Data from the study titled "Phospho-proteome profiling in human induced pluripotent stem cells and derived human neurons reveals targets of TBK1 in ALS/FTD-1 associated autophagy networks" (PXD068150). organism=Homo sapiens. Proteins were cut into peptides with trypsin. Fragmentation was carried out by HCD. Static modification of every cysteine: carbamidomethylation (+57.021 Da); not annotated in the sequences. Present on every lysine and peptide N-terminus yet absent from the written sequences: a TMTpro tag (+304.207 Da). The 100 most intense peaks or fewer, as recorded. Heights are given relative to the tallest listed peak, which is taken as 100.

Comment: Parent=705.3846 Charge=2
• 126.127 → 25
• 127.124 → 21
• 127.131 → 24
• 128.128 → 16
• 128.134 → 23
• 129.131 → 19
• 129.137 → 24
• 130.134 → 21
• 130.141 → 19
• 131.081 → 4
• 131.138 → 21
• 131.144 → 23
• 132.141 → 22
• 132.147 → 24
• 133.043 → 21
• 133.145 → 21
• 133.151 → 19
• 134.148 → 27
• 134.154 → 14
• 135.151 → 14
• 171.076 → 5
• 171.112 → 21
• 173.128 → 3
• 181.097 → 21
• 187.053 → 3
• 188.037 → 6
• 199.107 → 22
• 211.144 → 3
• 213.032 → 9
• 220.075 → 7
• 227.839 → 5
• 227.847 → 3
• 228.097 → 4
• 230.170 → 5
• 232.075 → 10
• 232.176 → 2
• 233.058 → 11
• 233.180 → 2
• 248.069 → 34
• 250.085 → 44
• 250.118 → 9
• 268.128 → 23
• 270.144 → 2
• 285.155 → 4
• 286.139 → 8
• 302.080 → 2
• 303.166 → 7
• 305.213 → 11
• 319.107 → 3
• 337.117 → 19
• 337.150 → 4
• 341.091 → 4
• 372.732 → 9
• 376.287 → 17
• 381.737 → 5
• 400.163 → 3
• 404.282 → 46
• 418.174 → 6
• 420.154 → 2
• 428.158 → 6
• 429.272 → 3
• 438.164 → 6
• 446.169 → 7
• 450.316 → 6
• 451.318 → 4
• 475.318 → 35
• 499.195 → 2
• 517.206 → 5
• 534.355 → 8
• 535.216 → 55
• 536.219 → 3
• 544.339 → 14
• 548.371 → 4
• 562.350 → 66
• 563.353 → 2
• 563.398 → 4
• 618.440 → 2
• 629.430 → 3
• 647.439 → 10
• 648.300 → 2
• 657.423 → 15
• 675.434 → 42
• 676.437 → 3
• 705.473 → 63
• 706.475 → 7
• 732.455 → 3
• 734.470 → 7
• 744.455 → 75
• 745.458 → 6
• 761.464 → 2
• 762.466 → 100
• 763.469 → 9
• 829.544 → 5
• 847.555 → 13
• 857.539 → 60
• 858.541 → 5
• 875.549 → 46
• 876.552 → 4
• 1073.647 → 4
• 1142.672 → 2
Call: VASISLPTSCA
Match confidence: near certain, 99%
Mods: only the fixed ones
Elemental formula: C54[13C]7H105N13[15N]2O20S
Calculated mass: 1408.7557 Da
Matched intensity: 85%
Protein match: Serine protease 1 (PRSS1, P00760)
Protein positions: 123-133
Protein's organism: Bos taurus
Termini: one end was not made by the enzyme
Order not fixed by the main ion series: C10-A11
Annotated peaks: 762.466 b5; 744.455 b5-H2O; 562.350 b3; 857.539 b6-H2O; 535.216 y5; 404.282 b1; 875.549 b6; 250.085 y2; 675.434 b4; 475.318 b2; 248.069 int(SC); 134.148 tag reporter; 126.127 tag reporter; 129.137 tag reporter; 132.147 tag reporter; 127.131 tag reporter; 128.134 tag reporter; 268.128 int(PTS-H2O); 131.144 tag reporter; 132.141 tag reporter; 199.107 int(PT); 181.097 int(PT-H2O); 133.145 tag reporter; 171.112 int(PT-CO); 133.043 Imm-C(cam); 130.134 tag reporter; 131.138 tag reporter; 127.124 tag reporter; 130.141 tag reporter; 133.151 tag reporter; 129.131 tag reporter; 337.117 y3; 376.287 a1; 128.128 tag reporter; 657.423 b4-H2O; 134.154 tag reporter; 135.151 tag reporter; 544.339 b3-H2O; 847.555 a6; 305.213 cleaved tag; 232.075 y2-H2O; 647.439 a4; 763.469 b5 13C; 286.139 int(PTS); 534.355 a3; 446.169 int(PTSC); 734.470 a5; 220.075 int(SC-CO); 438.164 y4; 745.458 b5-H2O 13C; 517.206 y5-H2O; 858.541 b6-H2O 13C; 876.552 b6 13C; 1073.647 b8; 676.437 b4 13C; 536.219 y5 13C; 319.107 y3-H2O; 211.144 int(LP); 648.300 y6; 563.353 b3 13C; 1142.672 b9-H2O; 420.154 y4-H2O